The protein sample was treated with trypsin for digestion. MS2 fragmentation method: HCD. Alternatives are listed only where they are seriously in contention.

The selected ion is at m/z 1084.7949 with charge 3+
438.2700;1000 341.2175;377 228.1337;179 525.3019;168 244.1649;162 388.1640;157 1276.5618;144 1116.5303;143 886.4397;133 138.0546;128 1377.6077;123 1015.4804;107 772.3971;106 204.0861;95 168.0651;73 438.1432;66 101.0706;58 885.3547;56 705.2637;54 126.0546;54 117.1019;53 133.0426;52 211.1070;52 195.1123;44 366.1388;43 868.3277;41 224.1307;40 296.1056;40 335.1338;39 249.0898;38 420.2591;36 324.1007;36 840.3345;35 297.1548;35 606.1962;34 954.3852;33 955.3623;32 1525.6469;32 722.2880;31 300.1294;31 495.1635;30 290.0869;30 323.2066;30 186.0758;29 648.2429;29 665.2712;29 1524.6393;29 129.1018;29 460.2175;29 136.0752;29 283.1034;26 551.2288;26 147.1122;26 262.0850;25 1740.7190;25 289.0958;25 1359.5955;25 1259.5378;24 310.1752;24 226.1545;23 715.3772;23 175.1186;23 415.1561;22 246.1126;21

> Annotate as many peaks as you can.
m/z 101.0706: Q immonium
m/z 129.1018: y1-H2O
m/z 133.0426: C(cam) immonium
m/z 136.0752: Y immonium
m/z 147.1122: y1
m/z 195.1123: PP internal
m/z 211.1070: b2-NH3
m/z 226.1545: y2-H2O
m/z 228.1337: b2
m/z 244.1649: y2
m/z 249.0898: TM(ox) internal
m/z 262.0850: TC(cam) internal
m/z 289.0958: QC(cam) internal
m/z 296.1056: C(cam)Y-CO internal
m/z 300.1294: QNG internal
m/z 323.2066: y3-H2O
m/z 324.1007: C(cam)Y internal
m/z 335.1338: YNG internal
m/z 341.2175: y3
m/z 388.1640: b3
m/z 415.1561: NGQD internal
m/z 420.2591: y4-H2O
m/z 438.1432: C(cam)YN internal
m/z 438.2700: y4
m/z 495.1635: C(cam)YNG internal
m/z 525.3019: y5
m/z 551.2288: b4
m/z 648.2429: b5-NH3
m/z 665.2712: b5
m/z 705.2637: b6-NH3
m/z 715.3772: y6
m/z 722.2880: b6
m/z 772.3971: y7
m/z 868.3277: b7-NH3
m/z 885.3547: b7
m/z 886.4397: y8
m/z 955.3623: b8-NH3
m/z 1015.4804: y9
m/z 1116.5303: y10
m/z 1259.5378: y11-NH3
m/z 1276.5618: y11
m/z 1359.5955: y12-H2O
m/z 1377.6077: y12
m/z 1524.6393: y13
m/z 1525.6469: y13 M+1
m/z 1740.7190: y15

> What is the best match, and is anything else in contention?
{"VQC(cam)YNGYSLQNGQDTM(ox)TC(cam)TENGW(kyn)SPPPK": "very likely"}